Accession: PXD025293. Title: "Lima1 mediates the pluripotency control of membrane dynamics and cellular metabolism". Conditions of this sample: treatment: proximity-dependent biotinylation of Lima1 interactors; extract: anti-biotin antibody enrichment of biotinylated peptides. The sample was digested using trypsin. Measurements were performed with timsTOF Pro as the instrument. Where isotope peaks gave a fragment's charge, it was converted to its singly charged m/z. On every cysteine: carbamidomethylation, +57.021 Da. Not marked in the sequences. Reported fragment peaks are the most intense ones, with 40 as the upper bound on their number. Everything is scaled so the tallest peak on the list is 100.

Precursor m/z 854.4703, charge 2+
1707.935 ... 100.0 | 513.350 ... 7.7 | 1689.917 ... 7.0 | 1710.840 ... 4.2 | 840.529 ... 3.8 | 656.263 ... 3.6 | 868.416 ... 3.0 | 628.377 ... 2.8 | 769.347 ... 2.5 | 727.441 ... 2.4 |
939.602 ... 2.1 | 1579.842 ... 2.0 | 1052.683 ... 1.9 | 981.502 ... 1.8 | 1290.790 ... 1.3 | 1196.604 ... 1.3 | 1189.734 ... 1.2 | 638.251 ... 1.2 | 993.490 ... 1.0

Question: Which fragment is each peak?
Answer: 513.35 y4, 628.38 y5, 638.25 b7-H2O, 656.26 b7, 727.44 y6, 769.35 b8, 840.53 y7, 868.42 b9, 939.60 y8, 981.50 b10, 1052.68 y9, 1189.73 y10, 1290.79 y11, 1707.94 precursor

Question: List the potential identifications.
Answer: SGGTDTHLVLVDLRPK, 99%

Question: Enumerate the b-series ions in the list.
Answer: b7, b8, b9 and b10.

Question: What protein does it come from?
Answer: Serine hydroxymethyltransferase, mitochondrial (Shmt2, Q9CZN7), residues 374 to 389.

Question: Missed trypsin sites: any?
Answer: No site was missed.